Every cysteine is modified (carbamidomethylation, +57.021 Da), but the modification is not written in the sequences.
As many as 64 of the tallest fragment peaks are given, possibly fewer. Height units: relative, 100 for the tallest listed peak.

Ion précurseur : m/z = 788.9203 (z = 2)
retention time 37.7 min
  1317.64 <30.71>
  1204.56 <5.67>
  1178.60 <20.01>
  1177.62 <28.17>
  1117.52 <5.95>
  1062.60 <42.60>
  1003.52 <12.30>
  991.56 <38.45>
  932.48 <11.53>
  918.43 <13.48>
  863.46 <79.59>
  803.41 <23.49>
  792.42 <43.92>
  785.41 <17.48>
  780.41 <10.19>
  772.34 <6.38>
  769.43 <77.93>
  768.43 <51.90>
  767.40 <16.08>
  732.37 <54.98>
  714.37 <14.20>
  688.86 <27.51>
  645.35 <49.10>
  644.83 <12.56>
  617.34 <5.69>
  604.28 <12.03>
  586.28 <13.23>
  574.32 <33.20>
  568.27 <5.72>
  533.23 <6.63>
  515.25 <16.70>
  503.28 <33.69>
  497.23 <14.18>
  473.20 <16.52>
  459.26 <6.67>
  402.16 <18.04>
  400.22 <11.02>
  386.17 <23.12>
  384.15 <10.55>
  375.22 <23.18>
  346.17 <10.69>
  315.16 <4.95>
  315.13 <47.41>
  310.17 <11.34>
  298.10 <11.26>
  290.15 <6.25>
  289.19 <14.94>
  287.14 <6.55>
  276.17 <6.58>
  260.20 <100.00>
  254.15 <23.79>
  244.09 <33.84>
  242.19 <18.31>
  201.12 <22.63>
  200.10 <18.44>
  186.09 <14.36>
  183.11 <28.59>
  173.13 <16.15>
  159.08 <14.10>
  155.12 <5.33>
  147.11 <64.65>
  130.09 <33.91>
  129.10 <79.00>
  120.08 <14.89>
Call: [Carbamyl]-VLTGGDKAFAAGADIK
Conf.: firm
Other candidates: none found
Mods: carbamylation on the N-terminus; Intensity explained: 56%; Organism: Homo sapiens; Precursor neutral mass: 1575.826 Da; Order not fixed by the main ion series: V1-D6, G12-A13
Marked peaks:
  1317.64 <30.71> b14
  1204.56 <5.67> n/a
  1178.60 <20.01> n/a
  1177.62 <28.17> n/a
  1117.52 <5.95> n/a
  1062.60 <42.60> n/a
  1003.52 <12.30> b10
  991.56 <38.45> y10
  932.48 <11.53> b9
  918.43 <13.48> n/a
  863.46 <79.59> y9
  803.41 <23.49> n/a
  792.42 <43.92> y8
  785.41 <17.48> b8
  780.41 <10.19> precursor-NH3++
  772.34 <6.38> n/a
  769.43 <77.93> n/a
  768.43 <51.90> n/a
  767.40 <16.08> b8-H2O
  732.37 <54.98> n/a
  714.37 <14.20> b7
  688.86 <27.51> n/a
  645.35 <49.10> y7
  644.83 <12.56> n/a
  617.34 <5.69> n/a
  604.28 <12.03> n/a
  586.28 <13.23> b6
  574.32 <33.20> y6
  568.27 <5.72> b6-H2O
  533.23 <6.63> n/a
  515.25 <16.70> n/a
  503.28 <33.69> y5
  497.23 <14.18> n/a
  473.20 <16.52> n/a
  459.26 <6.67> n/a
  402.16 <18.04> n/a
  400.22 <11.02> n/a
  386.17 <23.12> n/a
  384.15 <10.55> n/a
  375.22 <23.18> y3
  346.17 <10.69> n/a
  315.16 <4.95> n/a
  315.13 <47.41> AGAD internal
  310.17 <11.34> n/a
  298.10 <11.26> n/a
  290.15 <6.25> AFA internal
  289.19 <14.94> n/a
  287.14 <6.55> n/a
  276.17 <6.58> n/a
  260.20 <100.00> y2
  254.15 <23.79> n/a
  244.09 <33.84> GAD internal
  242.19 <18.31> y2-H2O
  201.12 <22.63> n/a
  200.10 <18.44> AAG internal
  186.09 <14.36> n/a
  183.11 <28.59> n/a
  173.13 <16.15> n/a
  159.08 <14.10> TG internal
  155.12 <5.33> n/a
  147.11 <64.65> y1
  130.09 <33.91> y1-NH3
  129.10 <79.00> y1-H2O
  120.08 <14.89> imm. F

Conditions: The biological source of the sample is Homo sapiens. Dissociation method: HCD.